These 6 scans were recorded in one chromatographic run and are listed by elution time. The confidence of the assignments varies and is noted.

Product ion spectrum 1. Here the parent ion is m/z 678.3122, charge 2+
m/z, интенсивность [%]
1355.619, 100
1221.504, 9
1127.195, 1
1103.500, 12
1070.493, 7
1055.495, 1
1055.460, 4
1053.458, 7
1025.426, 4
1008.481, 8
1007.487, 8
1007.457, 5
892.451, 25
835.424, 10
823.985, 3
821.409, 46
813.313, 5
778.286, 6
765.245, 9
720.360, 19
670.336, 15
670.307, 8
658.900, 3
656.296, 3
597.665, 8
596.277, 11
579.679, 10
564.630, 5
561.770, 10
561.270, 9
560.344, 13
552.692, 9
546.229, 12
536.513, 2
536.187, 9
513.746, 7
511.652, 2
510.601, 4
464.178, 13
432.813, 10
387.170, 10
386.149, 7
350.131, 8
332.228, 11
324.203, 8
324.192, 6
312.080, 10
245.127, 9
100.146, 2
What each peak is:
332.228  y2 +K[+57.0215]K
560.344  y4 +DI
720.360  y5 +C[+57.0215]
821.409  y6 +T
892.451  y7 +A
1007.487  y8 +D
561.270  y9(2+) +N
464.178  b4
1103.500  y9-18
596.277  y10-17(2+)
778.286  b7-18
1355.619  precursor
561.770  y9(2+) iso1
Interpretation: FSNDATC[+57.0215]DIK[+57.0215]K, leaning

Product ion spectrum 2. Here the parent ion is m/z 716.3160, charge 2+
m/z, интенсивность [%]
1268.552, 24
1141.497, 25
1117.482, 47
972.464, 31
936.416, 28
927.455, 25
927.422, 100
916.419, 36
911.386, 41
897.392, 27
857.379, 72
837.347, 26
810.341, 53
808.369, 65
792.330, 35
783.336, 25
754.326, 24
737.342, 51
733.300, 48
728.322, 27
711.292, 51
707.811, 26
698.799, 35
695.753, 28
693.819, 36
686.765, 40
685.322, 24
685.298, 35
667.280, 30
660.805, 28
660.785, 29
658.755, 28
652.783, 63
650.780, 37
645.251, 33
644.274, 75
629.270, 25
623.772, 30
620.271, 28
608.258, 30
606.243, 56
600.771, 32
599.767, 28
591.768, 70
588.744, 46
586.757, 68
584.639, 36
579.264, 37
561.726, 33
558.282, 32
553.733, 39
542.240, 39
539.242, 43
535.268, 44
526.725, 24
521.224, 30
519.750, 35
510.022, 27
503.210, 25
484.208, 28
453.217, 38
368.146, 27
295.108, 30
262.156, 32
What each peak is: none
Interpretation: unknown

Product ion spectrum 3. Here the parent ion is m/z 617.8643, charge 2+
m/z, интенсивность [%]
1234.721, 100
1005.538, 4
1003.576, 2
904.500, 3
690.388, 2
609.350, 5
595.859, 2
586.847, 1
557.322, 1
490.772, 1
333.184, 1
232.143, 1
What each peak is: none
Interpretation: no confident match

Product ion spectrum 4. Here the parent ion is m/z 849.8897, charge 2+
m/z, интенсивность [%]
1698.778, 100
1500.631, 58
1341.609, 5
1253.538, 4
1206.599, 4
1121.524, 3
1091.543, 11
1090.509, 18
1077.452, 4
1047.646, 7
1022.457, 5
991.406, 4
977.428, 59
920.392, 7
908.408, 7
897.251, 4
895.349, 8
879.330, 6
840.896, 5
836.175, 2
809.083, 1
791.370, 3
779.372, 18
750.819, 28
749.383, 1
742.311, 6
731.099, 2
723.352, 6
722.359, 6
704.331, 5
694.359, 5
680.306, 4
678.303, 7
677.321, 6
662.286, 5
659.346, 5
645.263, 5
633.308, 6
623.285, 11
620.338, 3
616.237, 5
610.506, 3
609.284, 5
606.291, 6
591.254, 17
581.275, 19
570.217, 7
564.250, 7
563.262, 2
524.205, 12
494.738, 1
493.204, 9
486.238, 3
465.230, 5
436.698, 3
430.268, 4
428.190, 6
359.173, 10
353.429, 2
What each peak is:
493.204  y3 +C[+57.0215]E[+57.0215]K
606.291  y4 +L
677.321  y5 +A
791.370  y6 +N
920.392  y7 +E
977.428  y8 +G
1090.509  y9 +L
1500.631  y12 +C[+57.0215]SY
750.819  y12(2+)
359.173  b3 +VVC[+57.0215]
722.359  b6 +SYL
779.372  b7 +G
908.408  b8 +E
1022.457  b9 +N
1206.599  b11 +AL
662.286  y11-17(2+)
742.311  y12-17(2+)
428.190  b4-18
591.254  b5-18
704.331  b6-18
694.359  a6
840.896  precursor-18(2+)
1698.778  precursor
Interpretation: VVC[+57.0215]SYLGENALC[+57.0215]E[+57.0215]K, leaning

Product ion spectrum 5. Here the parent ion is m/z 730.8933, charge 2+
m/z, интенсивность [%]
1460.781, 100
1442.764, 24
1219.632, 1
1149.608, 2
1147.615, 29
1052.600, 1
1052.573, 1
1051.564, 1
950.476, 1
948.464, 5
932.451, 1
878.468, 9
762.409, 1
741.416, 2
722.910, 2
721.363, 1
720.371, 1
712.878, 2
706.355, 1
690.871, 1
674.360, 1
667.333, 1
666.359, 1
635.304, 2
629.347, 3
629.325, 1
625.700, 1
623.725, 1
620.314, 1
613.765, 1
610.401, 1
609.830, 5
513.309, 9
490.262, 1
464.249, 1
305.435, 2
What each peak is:
513.309  y4
741.416  y6 +LD
878.468  y7 +H
490.262  y8(2+) +T
1147.615  y10 +PA
609.830  y11(2+) +A
666.359  y12(2+) +I
720.371  b7
948.464  b9 +LD
464.249  b5-18
635.304  PATHLD internal
Interpretation: EIAPATHLDPQLR, confident
Cleavage: one end was not made by the enzyme

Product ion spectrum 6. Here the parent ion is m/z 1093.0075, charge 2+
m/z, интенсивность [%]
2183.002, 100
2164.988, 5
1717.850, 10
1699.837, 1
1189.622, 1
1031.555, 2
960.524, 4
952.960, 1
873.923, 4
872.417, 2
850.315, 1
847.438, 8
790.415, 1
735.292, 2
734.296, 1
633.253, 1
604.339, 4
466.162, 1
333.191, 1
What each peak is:
333.191  y2 +WK
604.339  y5 +TVA
790.415  y6 +W
847.438  y7 +G
960.524  y8 +L
1031.555  y9 +A
1189.622  y11 +GT
Interpretation: YDSAQATDGSGTALGWTVAWK, tentative

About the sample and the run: Sample source (organism): Mus musculus. The study asks which proteins interact with or lie close to the radial spoke 3 protein CFAP91 in mouse testis and sperm. Testis lysates from wild-type mice and from Cfap91 knockout mice rescued with a CFAP91-BioID2-3xFLAG transgene were immunoprecipitated with anti-FLAG. Sperm from the same genotypes were biotin-labelled and streptavidin pull-downs were analysed by LC-MS/MS. Sample details: method: nanoLC-MS/MS, timsTOF Pro. The protease used was trypsin.